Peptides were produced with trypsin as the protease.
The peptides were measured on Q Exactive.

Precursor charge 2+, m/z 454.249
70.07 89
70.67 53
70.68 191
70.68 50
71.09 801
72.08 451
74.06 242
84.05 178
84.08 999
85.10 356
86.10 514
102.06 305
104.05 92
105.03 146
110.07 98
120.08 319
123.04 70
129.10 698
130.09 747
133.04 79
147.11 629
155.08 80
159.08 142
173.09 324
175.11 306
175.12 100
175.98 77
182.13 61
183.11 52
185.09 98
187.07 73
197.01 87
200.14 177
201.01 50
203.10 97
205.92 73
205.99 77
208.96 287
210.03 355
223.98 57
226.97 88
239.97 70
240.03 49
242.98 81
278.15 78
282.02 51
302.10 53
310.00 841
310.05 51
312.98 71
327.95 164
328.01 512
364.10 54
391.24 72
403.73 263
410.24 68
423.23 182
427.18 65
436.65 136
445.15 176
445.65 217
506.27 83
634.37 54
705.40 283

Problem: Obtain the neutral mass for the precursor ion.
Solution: From (m/z − 1.00728) × 2 we get 906.483 Da.

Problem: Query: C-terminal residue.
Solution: Residue: lysine (K).

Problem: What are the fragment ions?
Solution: 147.11 y1, 278.15 y2, 391.24 y3, 506.27 y4, 634.37 y5, 705.40 y6, 403.73 y7++, 203.10 b2, 129.10 y1-H2O, 130.09 y1-NH3, 185.09 b2-H2O, 74.06 a1, 175.11 a2, 84.08 imm. K-NH3, 86.10 imm. L/I, 104.05 imm. M

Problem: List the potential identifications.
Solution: TTAKDIMK
Confidence: very high
Competing matches: none close